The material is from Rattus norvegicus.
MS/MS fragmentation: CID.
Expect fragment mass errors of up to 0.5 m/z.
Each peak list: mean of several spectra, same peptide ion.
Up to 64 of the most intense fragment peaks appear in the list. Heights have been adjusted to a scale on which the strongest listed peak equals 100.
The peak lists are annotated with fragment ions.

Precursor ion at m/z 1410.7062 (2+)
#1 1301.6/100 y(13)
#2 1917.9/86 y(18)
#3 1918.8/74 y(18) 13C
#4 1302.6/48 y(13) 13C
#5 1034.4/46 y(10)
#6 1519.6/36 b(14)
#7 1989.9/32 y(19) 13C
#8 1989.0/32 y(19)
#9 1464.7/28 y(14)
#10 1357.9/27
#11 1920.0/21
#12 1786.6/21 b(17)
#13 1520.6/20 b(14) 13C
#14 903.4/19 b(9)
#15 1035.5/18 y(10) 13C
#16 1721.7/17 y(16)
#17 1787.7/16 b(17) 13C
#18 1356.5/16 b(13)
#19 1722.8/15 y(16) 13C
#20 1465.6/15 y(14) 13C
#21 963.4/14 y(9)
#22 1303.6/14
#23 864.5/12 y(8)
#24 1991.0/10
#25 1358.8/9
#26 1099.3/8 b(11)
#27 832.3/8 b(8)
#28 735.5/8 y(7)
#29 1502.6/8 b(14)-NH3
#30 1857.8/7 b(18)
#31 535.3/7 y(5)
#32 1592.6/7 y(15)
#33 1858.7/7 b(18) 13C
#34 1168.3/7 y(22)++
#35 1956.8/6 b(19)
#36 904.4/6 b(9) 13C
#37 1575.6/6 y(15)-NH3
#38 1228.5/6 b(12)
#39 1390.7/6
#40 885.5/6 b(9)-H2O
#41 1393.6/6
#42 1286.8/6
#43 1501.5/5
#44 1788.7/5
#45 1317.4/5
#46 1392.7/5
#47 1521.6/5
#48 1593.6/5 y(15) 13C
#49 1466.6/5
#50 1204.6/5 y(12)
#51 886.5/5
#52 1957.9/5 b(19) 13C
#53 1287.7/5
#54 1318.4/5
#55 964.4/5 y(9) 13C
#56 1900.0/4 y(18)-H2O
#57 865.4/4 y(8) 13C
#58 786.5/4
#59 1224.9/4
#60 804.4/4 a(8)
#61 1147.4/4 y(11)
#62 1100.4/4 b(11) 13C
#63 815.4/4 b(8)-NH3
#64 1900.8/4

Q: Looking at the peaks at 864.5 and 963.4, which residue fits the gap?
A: The residue mass of valine (V) is 99.1, which matches the gap of 98.9.

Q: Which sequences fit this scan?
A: VSGELFAQAPVEQYPGIAVETVADSSR - 99%